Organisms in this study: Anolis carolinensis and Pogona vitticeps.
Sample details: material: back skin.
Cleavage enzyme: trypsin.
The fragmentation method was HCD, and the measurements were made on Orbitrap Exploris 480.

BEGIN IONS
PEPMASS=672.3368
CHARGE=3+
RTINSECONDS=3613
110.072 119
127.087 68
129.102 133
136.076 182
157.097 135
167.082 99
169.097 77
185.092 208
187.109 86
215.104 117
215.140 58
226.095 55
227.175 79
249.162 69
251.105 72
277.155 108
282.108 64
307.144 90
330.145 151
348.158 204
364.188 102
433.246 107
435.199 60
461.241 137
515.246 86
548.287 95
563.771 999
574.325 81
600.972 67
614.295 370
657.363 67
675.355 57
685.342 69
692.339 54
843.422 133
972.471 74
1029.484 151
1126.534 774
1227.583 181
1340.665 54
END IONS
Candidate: VDPSYLLTPGESAHLQC(+57.02)K
Confidence: 99%
Mods: carbamidomethylation on C17
Elemental formula: C88H139N23O29S
Theoretical neutral mass: 2013.9830 Da
Error: +2.8 ppm
Organism: Pogona vitticeps
Observed mass: 2013.989 Da
Residues the ladder does not order: V1-D2, P3-L6, S12-A13, C17-K18
Peak assignments: imm H 110.07; y1-H2O 129.10; imm Y 136.08; int PS-CO 157.10; int PS-H2O 167.08; int PS 185.09; a2 187.11; b2 215.10; int LT 215.14; int LL 227.18; int YL-CO 249.16; int SY 251.11; int YL 277.16; y2 307.14; int PSY-H2O 330.15; int PSY 348.16; int SYL 364.19; y3 435.20; int PSYL 461.24; y9^2 515.25; y4 548.29; y10^2 563.77; int PSYLL 574.33; y16^3 600.97; y11^2 614.30; y5 685.34; y7 843.42; y8 972.47; y9 1029.48; y10 1126.53; y11 1227.58; y12 1340.67